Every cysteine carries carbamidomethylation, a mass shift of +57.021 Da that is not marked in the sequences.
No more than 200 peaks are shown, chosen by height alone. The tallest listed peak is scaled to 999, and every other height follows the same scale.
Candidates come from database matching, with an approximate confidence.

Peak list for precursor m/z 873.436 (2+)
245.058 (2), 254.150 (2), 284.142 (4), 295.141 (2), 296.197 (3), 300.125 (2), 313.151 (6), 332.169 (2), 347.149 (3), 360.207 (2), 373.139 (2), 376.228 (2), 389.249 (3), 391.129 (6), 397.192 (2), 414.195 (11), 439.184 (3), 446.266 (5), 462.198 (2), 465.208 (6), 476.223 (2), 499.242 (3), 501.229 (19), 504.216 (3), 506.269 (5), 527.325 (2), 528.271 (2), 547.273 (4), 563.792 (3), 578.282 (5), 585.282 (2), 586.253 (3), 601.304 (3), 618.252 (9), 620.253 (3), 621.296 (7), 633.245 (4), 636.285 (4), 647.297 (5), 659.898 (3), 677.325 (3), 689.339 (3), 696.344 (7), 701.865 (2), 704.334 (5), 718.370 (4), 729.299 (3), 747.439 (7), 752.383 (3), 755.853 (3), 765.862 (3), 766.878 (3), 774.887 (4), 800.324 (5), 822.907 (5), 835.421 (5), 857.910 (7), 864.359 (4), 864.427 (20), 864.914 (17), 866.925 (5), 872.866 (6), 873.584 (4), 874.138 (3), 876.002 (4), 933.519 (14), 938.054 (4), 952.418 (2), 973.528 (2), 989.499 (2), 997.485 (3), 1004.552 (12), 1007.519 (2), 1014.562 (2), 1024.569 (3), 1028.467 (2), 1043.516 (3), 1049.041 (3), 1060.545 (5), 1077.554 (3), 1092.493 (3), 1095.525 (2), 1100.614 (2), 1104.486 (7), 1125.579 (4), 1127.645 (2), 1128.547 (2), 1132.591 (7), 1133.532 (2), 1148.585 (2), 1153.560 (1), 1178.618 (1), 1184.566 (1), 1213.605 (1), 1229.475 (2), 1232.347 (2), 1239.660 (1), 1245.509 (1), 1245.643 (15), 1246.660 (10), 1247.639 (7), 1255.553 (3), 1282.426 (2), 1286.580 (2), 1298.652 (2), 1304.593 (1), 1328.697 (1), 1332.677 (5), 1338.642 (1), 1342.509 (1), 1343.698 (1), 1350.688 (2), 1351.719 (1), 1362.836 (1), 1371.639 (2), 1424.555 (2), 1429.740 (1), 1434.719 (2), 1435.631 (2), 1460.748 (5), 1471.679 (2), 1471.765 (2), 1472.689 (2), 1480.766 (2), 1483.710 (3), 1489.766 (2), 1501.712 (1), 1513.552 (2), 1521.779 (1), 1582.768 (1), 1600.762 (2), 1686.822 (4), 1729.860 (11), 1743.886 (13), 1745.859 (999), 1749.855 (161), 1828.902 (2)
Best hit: TPNTSPAELK[+86.0368]DMVEK
How sure: long shot
Competing matches: nothing close
Observed mass: 1744.857 Da
Annotation: 506.269 -> y4; 621.296 -> y5; 835.421 -> y6; 1077.554 -> y8; 1148.585 -> y9; 1245.643 -> y10; 1332.677 -> y11; 822.907 -> y14²⁺; 313.151 -> b3; 414.195 -> b4; 501.229 -> b5; 1125.579 -> b10; 1371.639 -> b12; 765.862 -> y13-NH3²⁺; 295.141 -> b3-H2O; 677.325 -> b12-H2O²⁺; 864.427 -> p-H2O²⁺; 864.914 -> p-NH3²⁺; 1745.859 -> p

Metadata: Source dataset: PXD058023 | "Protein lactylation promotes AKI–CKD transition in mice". Material from Mus musculus was analysed. Recorded for this sample: material: kidney. The enzyme used for digestion was trypsin. The experiment used timsTOF Pro as its mass spectrometer. Processing: isotope clusters collapsed and converted to charge 1; other peaks left as measured.